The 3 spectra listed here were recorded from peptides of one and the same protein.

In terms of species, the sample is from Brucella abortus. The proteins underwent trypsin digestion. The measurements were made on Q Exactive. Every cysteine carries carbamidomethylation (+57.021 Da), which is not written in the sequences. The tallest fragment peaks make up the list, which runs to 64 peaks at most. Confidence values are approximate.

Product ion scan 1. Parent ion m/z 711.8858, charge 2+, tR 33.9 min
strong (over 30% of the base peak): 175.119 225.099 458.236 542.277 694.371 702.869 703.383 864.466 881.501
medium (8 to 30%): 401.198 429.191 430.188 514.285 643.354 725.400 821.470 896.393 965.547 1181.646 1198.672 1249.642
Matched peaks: 175.12: y1, 458.24: y4, 881.50: y8, 1198.67: y11, 643.35: y12++, 225.10: b2, 429.19: b4, 542.28: b5, 965.55: b9, 864.47: y8-NH3, 1181.65: y11-NH3, 702.87: prec-H2O++, 703.38: prec-NH3++
Matches:
1) HSGFIPGIRPGER (0.99)

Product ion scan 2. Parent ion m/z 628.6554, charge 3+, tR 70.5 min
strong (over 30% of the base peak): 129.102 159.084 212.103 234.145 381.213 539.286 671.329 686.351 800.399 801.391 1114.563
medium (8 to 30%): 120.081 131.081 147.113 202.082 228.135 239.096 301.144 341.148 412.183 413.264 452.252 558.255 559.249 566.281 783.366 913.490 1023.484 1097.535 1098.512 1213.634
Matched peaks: 147.11: y1, 234.15: y2, 381.21: y3, 452.25: y4, 539.29: y5, 686.35: y6, 800.40: y7, 913.49: y8, 1114.56: y10, 1213.63: y11, 558.26: b6, 671.33: b7, 129.10: y1-H2O, 783.37: y7-NH3, 1097.54: y10-NH3, 212.10: b3-H2O, 412.18: b5-H2O, 131.08: a2, 202.08: internal-SN, 228.14: internal-NL, 120.08: imm. F
Matches:
1) ASAAEQLVSNLNFSAFSK (0.99)

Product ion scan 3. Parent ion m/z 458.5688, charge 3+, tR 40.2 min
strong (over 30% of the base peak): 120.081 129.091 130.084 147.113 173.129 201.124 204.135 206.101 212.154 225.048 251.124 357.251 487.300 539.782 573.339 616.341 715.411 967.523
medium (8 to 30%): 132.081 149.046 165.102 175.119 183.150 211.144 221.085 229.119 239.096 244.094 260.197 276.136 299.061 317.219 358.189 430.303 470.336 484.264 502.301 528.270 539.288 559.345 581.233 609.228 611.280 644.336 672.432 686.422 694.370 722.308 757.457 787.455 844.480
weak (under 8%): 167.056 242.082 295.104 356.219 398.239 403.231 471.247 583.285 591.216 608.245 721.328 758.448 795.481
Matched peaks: 147.11: y1, 260.20: y2, 357.25: y3, 470.34: y4, 795.48: y7, 398.24: y7++, 967.52: y9, 484.26: y9++, 539.29: y10-H2O++, 539.78: y10-NH3++, 251.12: a2, 120.08: imm. F
Matches:
1) MFQGDTSHLPLK (0.99)

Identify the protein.
Protein translocase subunit SecY (secY, Q57CS8).

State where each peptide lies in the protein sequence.
ASAAEQLVSNLNFSAFSK (2-19), MFQGDTSHLPLK (258-269), HSGFIPGIRPGER (350-362).

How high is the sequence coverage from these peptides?
43 of 446 residues; coverage 10%.